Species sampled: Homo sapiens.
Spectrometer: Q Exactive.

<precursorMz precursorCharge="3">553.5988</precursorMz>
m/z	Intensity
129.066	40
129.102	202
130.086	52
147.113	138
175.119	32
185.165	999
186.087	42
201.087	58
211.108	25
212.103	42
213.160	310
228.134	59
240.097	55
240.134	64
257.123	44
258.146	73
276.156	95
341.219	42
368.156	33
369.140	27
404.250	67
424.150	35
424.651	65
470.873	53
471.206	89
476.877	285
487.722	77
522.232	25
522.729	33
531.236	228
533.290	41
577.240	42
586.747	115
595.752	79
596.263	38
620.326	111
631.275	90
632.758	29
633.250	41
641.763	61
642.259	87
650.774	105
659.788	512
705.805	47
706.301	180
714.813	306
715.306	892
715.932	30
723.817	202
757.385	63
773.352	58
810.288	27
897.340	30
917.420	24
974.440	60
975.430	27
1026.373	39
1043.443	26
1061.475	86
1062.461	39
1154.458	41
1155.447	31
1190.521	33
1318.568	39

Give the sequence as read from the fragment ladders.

The 3+ precursor at m/z 553.5988 corresponds to a neutral mass of 1657.775 Da.

In the y series, reading runs from the C-terminus and begins at water plus a proton (19.018):
y1 147.113: +128.095 = K
y2 276.156: +129.043 = E
y3 404.250: +128.094 = K
y4 533.290: +129.040 = E
y5 620.326: +87.036 = S
y6 757.385: +137.059 = H
y7 917.420: +160.035 = C(+57.02)
y8 974.440: +57.020 = G
y9 1061.475: +87.035 = S
y10 1190.521: +129.046 = E
y ion 1318.568: +128.047 = perhaps Q, or A + G (order unknown)
Step from the final y ion to the whole peptide (MH+): 340.21 = an unassigned stretch

b series read N-terminus first; origin at a proton (1.007):
b2 213.160: +212.153 = perhaps L/I + V (order unknown)
b3 341.219: +128.059 = Q

Partial sequence: [gap 212.153]Q[gap 128.047]ESGC(cam)HSEKEK.

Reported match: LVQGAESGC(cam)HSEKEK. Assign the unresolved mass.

Gap 212.153 -> LV (212.152)
Gap 128.047 -> GA (128.059)
Peptide mass: 1657.773 Da (calculated).

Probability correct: 0.99
Peak annotations: y1 = 147.113, y2 = 276.156, y3 = 404.250, y4 = 533.290, y5 = 620.326, y6 = 757.385, y7 = 917.420, y8 = 974.440, y8++ = 487.722, y9 = 1061.475, y9++ = 531.236, y10 = 1190.521, y10++ = 595.752, y11++ = 631.275, y12 = 1318.568, y12++ = 659.788, y13++ = 723.817, y14++ = 773.352, b2 = 213.160, b3 = 341.219, y1-H2O = 129.102, y1-NH3 = 130.086, y2-H2O = 258.146, y9-H2O++ = 522.232, y9-NH3++ = 522.729, y10-H2O++ = 586.747, y13-H2O++ = 714.813, y13-NH3++ = 715.306, a2 = 185.165, int(GA) = 129.066, int(QG) = 186.087, int(AE) = 201.087, int(VQ) = 228.134, int(QGA) = 257.123, y10++ isotope = 596.263, y8 isotope = 975.430, y9 isotope = 1062.461